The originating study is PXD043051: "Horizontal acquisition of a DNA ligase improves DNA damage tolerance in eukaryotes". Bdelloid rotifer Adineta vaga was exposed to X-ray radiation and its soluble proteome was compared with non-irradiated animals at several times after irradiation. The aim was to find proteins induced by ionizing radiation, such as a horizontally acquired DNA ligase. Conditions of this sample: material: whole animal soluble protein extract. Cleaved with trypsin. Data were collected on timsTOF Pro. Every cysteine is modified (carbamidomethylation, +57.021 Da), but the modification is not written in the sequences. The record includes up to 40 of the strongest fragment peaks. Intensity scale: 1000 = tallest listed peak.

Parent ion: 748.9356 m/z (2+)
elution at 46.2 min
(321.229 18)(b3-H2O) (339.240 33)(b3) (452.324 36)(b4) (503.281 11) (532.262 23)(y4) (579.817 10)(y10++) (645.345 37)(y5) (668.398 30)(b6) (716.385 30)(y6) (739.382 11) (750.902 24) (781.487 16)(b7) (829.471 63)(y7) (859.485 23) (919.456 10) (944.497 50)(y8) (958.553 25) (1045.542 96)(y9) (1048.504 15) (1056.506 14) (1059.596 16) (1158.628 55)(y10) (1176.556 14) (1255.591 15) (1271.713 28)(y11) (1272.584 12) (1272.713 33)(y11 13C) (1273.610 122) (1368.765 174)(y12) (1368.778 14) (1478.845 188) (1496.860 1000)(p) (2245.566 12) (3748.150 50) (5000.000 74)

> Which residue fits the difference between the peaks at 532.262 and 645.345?
They sit 113.083 apart, and that matches leucine or isoleucine (L/I) (residue mass 113.084).

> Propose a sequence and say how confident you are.
KPLITDLALHYGR 99%

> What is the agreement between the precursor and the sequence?
Calculated m/z: 748.9328; error: +3.7 ppm.

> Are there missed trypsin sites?
The peptide contains none.